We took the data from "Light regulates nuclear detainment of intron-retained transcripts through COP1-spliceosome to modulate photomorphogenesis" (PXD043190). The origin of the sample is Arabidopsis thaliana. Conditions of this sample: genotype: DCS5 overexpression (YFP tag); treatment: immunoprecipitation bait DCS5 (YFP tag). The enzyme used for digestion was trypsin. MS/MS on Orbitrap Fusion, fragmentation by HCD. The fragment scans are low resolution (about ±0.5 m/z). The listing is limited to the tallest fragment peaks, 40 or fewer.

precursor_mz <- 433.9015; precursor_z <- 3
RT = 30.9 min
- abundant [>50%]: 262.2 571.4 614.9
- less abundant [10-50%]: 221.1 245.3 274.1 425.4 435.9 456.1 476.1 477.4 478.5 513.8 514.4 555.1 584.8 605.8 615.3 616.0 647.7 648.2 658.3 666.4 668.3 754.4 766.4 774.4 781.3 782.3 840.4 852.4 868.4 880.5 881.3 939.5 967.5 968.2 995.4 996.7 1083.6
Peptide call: ASDAVREPLVDK
P(correct): 0.99
Calculated monoisotopic mass: 1298.6830 Da | Mass error: -0.3 ppm | Explained intensity: 33% | Bond coverage: 6 of 11 | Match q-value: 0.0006 | Measured neutral mass: 1298.683 Da
Peak annotations: 262.2 is y2; 571.4 is y5; 478.5 is y8++; 513.8 is y9++; 614.9 is y11++; 274.1 is b3; 939.5 is b9